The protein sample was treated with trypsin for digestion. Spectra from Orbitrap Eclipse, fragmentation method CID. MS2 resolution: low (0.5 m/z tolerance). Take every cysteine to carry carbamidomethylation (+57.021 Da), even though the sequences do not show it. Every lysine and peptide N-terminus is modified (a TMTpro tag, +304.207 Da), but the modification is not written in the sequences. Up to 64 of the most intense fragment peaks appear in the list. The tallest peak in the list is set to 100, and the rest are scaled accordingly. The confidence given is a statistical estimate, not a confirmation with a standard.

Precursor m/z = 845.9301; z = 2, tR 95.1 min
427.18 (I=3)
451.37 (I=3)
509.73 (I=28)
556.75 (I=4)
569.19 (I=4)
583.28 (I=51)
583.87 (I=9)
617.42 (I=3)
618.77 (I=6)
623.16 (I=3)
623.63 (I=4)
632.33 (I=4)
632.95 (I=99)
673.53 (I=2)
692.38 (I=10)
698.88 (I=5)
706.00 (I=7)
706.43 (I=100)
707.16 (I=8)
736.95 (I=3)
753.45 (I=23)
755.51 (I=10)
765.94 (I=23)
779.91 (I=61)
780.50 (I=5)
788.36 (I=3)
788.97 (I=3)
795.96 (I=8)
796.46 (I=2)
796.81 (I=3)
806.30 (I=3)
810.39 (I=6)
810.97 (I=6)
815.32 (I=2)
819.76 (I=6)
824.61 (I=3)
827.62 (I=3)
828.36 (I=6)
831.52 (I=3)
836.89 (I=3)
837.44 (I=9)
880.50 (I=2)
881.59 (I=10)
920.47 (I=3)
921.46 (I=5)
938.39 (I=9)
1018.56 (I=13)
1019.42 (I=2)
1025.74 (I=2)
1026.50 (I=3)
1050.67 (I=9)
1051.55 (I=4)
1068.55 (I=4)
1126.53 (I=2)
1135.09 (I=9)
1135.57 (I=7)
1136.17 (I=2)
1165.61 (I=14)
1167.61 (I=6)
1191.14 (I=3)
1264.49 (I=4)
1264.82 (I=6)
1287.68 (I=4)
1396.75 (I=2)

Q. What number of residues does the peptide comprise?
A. A total of 11 residues.

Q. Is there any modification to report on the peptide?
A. No modifications to list.

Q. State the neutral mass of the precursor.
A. Using (m/z − 1.00728) × 2, the mass is 1689.846 Da.

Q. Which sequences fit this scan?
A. VFSDQHFVFFN
Conf.: near certain
Other possibilities: none

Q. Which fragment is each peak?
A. 427.18 y3 | 810.39 y6 | 938.39 y7 | 1287.68 y10 | 753.45 b4 | 881.59 b5 | 1018.56 b6 | 509.73 b6(2+) | 1165.61 b7 | 583.28 b7(2+) | 1264.82 b8 | 632.95 b8(2+) | 706.43 b9(2+) | 779.91 b10(2+) | 920.47 y7-18 | 921.46 y7-17 | 1019.42 b6 isotope

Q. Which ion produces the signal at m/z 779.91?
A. At m/z 779.91 the ion is b10(2+), which denotes the first 10 residues (VFSDQHFVFF), charge 2+.